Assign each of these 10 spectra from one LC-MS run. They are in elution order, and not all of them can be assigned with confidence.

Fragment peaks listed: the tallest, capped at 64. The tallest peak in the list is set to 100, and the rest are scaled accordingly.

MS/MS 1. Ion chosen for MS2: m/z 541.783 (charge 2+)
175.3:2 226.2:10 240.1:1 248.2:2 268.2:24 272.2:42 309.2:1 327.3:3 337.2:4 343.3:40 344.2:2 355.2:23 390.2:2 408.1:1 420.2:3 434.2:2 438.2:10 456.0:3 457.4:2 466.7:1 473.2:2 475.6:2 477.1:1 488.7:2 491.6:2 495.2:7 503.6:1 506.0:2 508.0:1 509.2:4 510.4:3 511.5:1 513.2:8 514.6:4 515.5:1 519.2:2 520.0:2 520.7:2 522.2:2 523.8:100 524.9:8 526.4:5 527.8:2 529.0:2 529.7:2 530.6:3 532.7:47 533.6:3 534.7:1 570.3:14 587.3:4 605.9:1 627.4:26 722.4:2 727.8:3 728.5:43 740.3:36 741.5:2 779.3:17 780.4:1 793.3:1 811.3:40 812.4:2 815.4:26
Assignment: unidentified

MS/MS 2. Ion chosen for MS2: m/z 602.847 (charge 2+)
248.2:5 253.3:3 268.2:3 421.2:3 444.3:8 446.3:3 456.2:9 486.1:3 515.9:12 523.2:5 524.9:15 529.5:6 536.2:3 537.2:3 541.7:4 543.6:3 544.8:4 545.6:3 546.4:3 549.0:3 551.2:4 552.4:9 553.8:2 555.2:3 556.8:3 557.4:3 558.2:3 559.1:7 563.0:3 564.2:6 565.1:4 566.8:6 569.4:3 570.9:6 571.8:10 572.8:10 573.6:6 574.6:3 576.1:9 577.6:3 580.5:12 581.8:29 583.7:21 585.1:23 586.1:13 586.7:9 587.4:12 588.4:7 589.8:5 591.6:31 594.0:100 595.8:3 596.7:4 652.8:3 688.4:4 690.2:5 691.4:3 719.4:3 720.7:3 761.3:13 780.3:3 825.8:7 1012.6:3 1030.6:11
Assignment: unidentified

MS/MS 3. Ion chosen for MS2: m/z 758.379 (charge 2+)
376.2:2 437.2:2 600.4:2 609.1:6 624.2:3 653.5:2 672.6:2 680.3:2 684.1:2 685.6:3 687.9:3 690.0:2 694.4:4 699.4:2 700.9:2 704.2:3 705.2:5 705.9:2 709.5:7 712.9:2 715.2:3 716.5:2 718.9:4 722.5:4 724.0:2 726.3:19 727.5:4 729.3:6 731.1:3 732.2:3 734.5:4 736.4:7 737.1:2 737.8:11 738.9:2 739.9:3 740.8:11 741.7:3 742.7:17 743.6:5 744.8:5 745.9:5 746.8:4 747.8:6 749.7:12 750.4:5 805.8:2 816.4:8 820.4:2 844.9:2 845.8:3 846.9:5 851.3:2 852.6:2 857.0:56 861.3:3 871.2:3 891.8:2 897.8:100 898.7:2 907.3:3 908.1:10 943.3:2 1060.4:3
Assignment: not identified

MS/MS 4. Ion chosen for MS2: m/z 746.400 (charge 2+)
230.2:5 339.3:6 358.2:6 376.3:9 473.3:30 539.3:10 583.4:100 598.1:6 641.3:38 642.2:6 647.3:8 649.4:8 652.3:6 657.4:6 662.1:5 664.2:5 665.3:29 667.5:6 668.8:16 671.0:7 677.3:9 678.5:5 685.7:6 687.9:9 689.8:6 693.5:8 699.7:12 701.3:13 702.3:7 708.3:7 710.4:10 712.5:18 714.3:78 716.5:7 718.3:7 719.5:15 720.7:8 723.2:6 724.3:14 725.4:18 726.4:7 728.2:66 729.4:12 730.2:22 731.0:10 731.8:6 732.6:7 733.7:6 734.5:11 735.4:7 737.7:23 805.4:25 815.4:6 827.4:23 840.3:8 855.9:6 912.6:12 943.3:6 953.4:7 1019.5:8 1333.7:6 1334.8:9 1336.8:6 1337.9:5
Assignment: [+229.1629]-TC[+57.0215]GEYIYK[+229.1629] [0.55]
Assigned peaks:
| m/z | ion |
|---|---|
| 376.3 | y(1) |
| 539.3 | y(2) |
| 652.3 | y(3) |
| 815.4 | y(4) |
| 677.3 | b(4) |
| 840.3 | b(5) |
| 953.4 | b(6) |
| 358.2 | y(1)-18 |
| 737.7 | prec-18^2 |

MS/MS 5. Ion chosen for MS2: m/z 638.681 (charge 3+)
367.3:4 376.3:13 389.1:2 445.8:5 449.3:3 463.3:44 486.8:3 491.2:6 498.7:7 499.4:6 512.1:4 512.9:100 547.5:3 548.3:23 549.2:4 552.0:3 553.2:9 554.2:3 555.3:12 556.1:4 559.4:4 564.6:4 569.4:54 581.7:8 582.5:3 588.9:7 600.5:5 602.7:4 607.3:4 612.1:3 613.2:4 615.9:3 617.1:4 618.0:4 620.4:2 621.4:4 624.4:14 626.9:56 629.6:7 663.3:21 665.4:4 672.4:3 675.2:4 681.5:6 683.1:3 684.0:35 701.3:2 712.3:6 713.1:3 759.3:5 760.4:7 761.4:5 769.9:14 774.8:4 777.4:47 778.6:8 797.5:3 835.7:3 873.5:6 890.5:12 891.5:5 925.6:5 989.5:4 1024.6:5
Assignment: [+229.1629]-HWPFQVINDGDK[+229.1629] [0.90]
Modified residues: a TMT 6/10/11-plex tag on the N-terminus and a TMT 6/10/11-plex tag on K12 | Matched intensity: 63% | Bond coverage: 10 of 11 | Order not shown by the fragments: P3-F4
Assigned peaks:
| m/z | ion |
|---|---|
| 376.3 | y(1) |
| 491.2 | y(2) |
| 548.3 | y(3) |
| 663.3 | y(4) |
| 777.4 | y(5) |
| 890.5 | y(6) |
| 445.8 | y(6)^2 |
| 989.5 | y(7) |
| 559.4 | y(8)^2 |
| 367.3 | b(1) |
| 553.2 | b(2) |
| 797.5 | b(4) |
| 925.6 | b(5) |
| 463.3 | b(5)^2 |
| 1024.6 | b(6) |
| 512.9 | b(6)^2 |
| 569.4 | b(7)^2 |
| 684.0 | b(9)^2 |
| 712.3 | b(10)^2 |
| 769.9 | b(11)^2 |
| 549.2 | y(3) M+1 |
| 554.2 | b(2) M+1 |
| 891.5 | y(6) M+1 |

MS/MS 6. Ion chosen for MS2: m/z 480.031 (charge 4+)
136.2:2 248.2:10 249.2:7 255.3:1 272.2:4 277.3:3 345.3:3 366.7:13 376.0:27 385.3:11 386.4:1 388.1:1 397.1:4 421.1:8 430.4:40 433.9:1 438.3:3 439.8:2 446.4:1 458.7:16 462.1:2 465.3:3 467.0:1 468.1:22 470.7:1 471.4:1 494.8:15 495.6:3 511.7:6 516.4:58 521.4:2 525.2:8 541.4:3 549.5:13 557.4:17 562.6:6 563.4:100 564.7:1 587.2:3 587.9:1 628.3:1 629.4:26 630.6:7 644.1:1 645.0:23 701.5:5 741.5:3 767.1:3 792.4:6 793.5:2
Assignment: unassigned

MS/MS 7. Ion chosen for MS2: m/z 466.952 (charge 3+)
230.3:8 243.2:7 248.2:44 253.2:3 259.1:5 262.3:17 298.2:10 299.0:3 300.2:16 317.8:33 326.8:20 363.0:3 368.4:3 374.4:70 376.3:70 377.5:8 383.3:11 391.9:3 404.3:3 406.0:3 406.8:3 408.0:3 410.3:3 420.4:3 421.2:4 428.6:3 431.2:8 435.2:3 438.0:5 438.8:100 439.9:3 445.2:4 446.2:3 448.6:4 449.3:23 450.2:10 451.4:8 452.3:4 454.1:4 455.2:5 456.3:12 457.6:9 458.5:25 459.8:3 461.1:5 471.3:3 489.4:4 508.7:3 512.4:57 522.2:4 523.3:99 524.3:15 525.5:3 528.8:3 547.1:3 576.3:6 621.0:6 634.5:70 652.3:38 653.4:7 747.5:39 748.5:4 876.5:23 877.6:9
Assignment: [+229.1629]-GIAYIEFK[+229.1629] [0.80]
Assigned peaks:
| m/z | ion |
|---|---|
| 376.3 | y(1) |
| 523.3 | y(2) |
| 262.3 | y(2)^2 |
| 652.3 | y(3) |
| 326.8 | y(3)^2 |
| 383.3 | y(4)^2 |
| 471.3 | b(3) |
| 634.5 | b(4) |
| 317.8 | b(4)^2 |
| 747.5 | b(5) |
| 374.4 | b(5)^2 |
| 876.5 | b(6) |
| 438.8 | b(6)^2 |
| 512.4 | b(7)^2 |
| 377.5 | y(1) M+1 |
| 524.3 | y(2) M+1 |
| 653.4 | y(3) M+1 |
| 748.5 | b(5) M+1 |
| 877.6 | b(6) M+1 |

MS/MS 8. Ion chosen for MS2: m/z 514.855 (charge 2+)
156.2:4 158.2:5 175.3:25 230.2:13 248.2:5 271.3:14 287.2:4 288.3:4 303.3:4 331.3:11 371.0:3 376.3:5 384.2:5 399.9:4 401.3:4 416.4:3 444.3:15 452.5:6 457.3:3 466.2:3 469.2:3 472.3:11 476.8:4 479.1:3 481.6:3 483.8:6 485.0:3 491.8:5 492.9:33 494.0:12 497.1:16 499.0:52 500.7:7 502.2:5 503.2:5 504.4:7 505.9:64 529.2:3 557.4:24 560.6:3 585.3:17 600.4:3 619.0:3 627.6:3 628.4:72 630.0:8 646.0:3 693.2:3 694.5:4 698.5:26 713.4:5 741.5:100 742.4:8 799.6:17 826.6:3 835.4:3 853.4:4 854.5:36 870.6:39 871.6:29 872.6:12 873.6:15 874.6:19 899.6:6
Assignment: [+229.1629]-TLLAILR [0.90]
Modified residues: a TMT 6/10/11-plex tag on the N-terminus | Matched intensity: 51% | Bond coverage: 6 of 6 | Order not shown by the fragments: none
Assigned peaks:
| m/z | ion |
|---|---|
| 175.3 | y(1) |
| 288.3 | y(2) |
| 401.3 | y(3) |
| 472.3 | y(4) |
| 585.3 | y(5) |
| 698.5 | y(6) |
| 331.3 | b(1) |
| 444.3 | b(2) |
| 557.4 | b(3) |
| 628.4 | b(4) |
| 741.5 | b(5) |
| 854.5 | b(6) |
| 158.2 | y(1)-17 |
| 384.2 | y(3)-17 |
| 600.4 | a(4) |
| 505.9 | prec-18^2 |
| 742.4 | b(5) M+1 |

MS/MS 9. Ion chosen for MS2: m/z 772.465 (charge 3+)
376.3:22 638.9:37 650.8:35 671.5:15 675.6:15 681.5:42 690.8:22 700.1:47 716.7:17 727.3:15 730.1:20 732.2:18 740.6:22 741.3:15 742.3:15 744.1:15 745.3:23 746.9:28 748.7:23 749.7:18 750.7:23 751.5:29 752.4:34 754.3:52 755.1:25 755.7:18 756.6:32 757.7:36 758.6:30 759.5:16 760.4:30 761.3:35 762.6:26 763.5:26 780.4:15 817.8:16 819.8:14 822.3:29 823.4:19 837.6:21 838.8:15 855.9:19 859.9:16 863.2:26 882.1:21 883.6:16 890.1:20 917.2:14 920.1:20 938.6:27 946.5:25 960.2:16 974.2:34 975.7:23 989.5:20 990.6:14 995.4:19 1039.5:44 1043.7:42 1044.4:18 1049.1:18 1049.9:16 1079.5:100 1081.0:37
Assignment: unidentified

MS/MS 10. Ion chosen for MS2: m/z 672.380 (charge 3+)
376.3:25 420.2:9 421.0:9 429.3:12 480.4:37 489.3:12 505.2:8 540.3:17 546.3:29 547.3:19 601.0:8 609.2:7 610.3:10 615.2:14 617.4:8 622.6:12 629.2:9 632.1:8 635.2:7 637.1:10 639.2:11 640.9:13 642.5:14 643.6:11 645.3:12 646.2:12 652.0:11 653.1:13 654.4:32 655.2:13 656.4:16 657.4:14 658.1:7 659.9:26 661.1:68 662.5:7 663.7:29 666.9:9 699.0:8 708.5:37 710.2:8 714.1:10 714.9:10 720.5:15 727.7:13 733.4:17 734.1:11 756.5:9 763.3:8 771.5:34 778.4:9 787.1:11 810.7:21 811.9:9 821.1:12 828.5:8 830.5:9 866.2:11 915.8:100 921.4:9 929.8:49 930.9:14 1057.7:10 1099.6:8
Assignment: not identified

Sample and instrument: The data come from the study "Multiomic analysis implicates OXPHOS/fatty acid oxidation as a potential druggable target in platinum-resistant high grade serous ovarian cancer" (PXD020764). Sample from Homo sapiens. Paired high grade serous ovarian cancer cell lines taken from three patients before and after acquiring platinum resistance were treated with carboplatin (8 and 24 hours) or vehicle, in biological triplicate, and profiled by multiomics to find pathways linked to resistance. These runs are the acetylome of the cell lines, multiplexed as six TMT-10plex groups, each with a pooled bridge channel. Cell lysates digested, acetyl-lysine peptides enriched with an antibody, TMT-10plex labelled with a pooled bridge channel, analysed by LC-MS/MS on an Orbitrap Fusion. Conditions of this sample: material: cells; health: high grade serous ovarian cancer; extract: acetyl-lysine peptide enrichment (acetylome); multiplexed conditions: cell line pairs (platinum-sensitive and resistant), carboplatin 8 h, 24 h or vehicle, plus bridge channel. Protease: trypsin. Fragment spectra were generated by CID and measured on Orbitrap Fusion. Fragment m/z values are accurate only to about 0.5.